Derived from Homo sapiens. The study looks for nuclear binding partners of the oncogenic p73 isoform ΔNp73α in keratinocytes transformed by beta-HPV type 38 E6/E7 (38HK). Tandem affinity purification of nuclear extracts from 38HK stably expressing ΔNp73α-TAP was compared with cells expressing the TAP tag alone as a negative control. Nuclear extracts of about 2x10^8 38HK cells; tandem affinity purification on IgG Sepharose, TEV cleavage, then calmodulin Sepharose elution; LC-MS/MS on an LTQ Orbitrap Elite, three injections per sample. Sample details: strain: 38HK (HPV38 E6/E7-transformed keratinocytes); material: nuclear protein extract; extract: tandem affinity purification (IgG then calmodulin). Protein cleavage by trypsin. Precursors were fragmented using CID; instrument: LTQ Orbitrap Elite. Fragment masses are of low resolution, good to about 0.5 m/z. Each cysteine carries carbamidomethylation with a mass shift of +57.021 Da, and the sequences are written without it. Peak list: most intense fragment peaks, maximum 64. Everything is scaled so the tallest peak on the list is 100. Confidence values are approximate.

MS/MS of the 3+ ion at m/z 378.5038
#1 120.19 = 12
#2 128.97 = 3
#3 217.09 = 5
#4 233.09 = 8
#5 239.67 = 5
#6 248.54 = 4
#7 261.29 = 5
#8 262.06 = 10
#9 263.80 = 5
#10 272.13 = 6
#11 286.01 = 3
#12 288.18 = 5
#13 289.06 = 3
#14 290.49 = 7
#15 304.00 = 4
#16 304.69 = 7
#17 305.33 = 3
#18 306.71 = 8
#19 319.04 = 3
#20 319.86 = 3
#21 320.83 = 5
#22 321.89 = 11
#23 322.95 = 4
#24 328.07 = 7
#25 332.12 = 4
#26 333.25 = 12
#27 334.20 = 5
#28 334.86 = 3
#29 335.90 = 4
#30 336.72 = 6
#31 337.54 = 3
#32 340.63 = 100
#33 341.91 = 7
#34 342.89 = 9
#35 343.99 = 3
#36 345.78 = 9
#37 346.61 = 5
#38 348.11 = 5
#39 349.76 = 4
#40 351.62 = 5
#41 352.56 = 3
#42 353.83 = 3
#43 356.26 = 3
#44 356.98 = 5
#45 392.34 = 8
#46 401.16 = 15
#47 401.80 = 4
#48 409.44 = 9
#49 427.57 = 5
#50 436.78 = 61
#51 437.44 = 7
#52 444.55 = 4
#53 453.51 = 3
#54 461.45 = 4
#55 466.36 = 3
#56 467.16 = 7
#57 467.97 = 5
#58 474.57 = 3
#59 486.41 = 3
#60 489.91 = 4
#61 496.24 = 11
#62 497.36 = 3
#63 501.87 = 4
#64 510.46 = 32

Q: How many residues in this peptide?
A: The peptide has 11 residues.

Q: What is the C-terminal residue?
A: Arginine, R.

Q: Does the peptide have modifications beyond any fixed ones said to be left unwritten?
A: Negative.

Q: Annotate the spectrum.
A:
401.16,y7^2
510.46,y9^2 +FA
340.63,y9^3
333.25,b4
496.24,y4-H2O
392.34,y7-H2O^2
262.06,y2 or b3
436.78,y8^2 or b9^2
120.19,immonium F
497.36,y4-H2O+i

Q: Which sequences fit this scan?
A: GGFAETGDHSR
How sure: confident, 98%

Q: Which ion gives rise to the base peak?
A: Identity of m/z 340.63: y9^3 - the last 9 residues (FAETGDHSR), charge 3+.